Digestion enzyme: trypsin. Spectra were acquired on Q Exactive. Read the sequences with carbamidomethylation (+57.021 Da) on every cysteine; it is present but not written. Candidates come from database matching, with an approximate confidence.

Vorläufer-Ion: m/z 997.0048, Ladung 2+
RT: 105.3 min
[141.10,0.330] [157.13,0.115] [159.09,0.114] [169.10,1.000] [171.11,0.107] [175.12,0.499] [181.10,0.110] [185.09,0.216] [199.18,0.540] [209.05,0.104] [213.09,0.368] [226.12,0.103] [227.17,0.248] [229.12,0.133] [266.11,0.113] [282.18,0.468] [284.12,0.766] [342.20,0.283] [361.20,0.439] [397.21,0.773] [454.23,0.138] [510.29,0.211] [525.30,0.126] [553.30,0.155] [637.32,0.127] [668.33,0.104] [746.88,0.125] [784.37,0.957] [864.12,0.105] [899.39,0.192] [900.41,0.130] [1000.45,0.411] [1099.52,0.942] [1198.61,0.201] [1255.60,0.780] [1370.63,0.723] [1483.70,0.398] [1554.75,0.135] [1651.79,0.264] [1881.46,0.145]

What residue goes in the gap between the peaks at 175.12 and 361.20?
Subtraction gives 186.08, which matches the residue mass of tryptophan (W) (186.08).

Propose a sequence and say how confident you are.
LLDPALDGVVTDFFEWR
ID confidence: 0.99
Could also be: none in contention

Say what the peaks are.
169.10 = PA internal, 784.37 = y5+, 1099.52 = y8+, 1255.60 = y10+, 397.21 = LDPA internal, 284.12 = DPA internal, 1370.63 = y11+, 199.18 = a2+, 175.12 = y1+, 282.18 = PAL internal, 361.20 = y2+, 1000.45 = y7+, 1483.70 = y12+, 213.09 = DP internal, 141.10 = PA-CO internal, 342.20 = b3+, 1651.79 = y14+, 227.17 = b2+, 185.09 = DP-CO internal, 510.29 = b5+, 899.39 = y6+, 553.30 = PALDGV internal, 454.23 = PALDG internal, 1554.75 = y13+, 229.12 = LD internal, 159.09 = immonium W

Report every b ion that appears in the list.
b2, b3 and b5.

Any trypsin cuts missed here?
The peptide contains none.

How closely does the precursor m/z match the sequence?
Taking 997.0069 as the calculated m/z, the error equals -2.1 ppm.

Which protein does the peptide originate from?
Glycoside hydrolase, family 57 (NITMOv2_3743, A0A0K2GH10), residues 559 to 575.